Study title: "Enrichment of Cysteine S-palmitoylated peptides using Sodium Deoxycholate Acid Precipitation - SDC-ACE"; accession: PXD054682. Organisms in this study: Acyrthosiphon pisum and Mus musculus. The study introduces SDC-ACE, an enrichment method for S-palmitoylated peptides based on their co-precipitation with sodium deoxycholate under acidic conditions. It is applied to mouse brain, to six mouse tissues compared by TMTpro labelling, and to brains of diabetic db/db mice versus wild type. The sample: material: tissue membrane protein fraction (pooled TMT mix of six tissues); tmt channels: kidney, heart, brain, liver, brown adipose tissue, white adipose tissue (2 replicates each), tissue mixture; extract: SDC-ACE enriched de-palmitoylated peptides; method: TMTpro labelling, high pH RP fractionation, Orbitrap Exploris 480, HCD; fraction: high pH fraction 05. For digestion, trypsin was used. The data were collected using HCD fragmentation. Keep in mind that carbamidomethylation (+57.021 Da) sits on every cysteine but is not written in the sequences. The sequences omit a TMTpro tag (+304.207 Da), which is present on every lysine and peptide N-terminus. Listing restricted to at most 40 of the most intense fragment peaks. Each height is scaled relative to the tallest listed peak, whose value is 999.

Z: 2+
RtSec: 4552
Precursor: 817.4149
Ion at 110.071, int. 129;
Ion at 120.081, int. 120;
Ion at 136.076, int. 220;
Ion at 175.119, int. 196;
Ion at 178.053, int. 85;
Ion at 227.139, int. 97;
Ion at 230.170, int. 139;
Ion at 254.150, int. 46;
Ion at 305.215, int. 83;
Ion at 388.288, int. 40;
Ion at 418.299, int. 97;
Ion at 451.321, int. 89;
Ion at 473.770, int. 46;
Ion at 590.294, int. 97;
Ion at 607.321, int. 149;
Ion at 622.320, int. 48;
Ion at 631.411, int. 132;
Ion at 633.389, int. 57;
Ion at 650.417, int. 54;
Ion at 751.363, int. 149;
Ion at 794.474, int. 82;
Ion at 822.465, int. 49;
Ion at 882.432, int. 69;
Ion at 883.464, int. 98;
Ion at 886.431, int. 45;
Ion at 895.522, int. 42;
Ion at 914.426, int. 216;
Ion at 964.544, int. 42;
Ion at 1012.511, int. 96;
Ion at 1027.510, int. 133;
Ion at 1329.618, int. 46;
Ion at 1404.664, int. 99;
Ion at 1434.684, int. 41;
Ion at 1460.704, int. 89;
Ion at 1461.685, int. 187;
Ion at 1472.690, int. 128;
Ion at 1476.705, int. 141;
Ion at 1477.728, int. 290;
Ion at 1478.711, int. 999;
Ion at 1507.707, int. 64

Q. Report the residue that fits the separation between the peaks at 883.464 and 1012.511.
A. The interval measures 129.047 and matches glutamate (E), residue mass 129.043.

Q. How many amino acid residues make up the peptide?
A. Its length is 11 residues.

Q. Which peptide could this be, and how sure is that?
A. {"GMEEYIPSTFR": "almost certain"}

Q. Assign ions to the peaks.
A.
- y1, 175.119
- y5, 607.321
- y7, 883.464
- y8, 1012.511
- b3, 622.320
- b4, 751.363
- b5, 914.426
- b6, 1027.510
- y5-NH3, 590.294
- a5, 886.431
- imm. F, 120.081
- imm. Y, 136.076
- intact tag, 305.215

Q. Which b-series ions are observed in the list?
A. b3, b4, b5 and b6.

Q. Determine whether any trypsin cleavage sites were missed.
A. No.

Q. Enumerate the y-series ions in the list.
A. y1, y5, y7 and y8.